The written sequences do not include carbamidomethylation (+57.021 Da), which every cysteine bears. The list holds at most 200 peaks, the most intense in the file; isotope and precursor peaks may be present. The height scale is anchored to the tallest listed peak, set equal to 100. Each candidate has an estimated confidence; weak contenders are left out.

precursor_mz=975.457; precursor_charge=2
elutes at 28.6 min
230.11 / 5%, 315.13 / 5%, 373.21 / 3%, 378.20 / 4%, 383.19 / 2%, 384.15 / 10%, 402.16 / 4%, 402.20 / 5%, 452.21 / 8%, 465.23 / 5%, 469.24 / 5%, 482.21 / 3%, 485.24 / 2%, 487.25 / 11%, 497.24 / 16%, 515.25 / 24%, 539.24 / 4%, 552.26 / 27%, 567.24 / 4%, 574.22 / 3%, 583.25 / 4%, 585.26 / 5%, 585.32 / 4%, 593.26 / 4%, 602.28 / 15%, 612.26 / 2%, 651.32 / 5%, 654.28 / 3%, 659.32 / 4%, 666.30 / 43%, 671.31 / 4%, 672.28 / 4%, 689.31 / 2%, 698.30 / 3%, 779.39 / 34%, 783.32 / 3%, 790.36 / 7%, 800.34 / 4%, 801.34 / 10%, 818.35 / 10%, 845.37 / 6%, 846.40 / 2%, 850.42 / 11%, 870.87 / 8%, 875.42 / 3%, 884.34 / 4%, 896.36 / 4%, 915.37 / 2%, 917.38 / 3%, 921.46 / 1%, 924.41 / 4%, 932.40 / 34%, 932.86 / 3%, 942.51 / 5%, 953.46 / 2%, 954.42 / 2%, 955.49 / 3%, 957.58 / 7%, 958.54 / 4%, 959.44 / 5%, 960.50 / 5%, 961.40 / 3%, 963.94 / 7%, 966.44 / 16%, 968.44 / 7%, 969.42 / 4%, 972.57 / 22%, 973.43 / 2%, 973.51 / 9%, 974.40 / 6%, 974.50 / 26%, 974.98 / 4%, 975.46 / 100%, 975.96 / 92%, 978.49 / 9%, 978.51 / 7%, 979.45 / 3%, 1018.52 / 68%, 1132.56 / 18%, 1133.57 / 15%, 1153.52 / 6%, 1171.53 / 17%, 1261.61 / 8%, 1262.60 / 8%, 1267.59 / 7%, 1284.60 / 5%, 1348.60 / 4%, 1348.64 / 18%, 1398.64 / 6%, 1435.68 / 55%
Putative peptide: AENSLSSENPAALNSSGSSK
Certainty: 99%
Modifications: none
Elemental formula: C77H128N24O35
Calculated mass: 1948.8974 Da
Intensity explained: 71%
Cleavages seen: 15 of 19
Observed mass: 1948.899 Da
Order not shown by the fragments: A1-E2, G17-K20
Labelled peaks: 975.46 = precursor^2, 975.96 = precursor^2 isotope, 1018.52 = y11, 1435.68 = y15, 666.30 = y7, 932.40 = b9, 779.39 = y8, 552.26 = y6, 515.25 = b5, 1348.64 = y14, 1132.56 = y12, 1171.53 = b12, 966.44 = precursor-18^2, 497.24 = b5-18, 602.28 = b6, 487.25 = a5, 850.42 = y9, 384.15 = b4-18, 818.35 = b8, 1261.61 = y13, 790.36 = a8, 1267.59 = b13-17, 1398.64 = b14, 1153.52 = b12-18, 585.26 = b6-17, 465.23 = y5, 402.20 = NSLS internal, 1284.60 = b13, 315.13 = b3, 671.31 = b7-18, 672.28 = b7-17, 800.34 = b8-18, 378.20 = y4, 402.16 = b4, 875.42 = y18^2, 915.37 = b9-17, 689.31 = b7, 921.46 = y10

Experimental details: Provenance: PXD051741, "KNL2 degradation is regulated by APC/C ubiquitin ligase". The origin of the sample is Arabidopsis thaliana. Sample details: extract: IgG bead affinity purification, in-gel tryptic digest. Proteins were cut into peptides with trypsin. The mass spectrometer was maXis.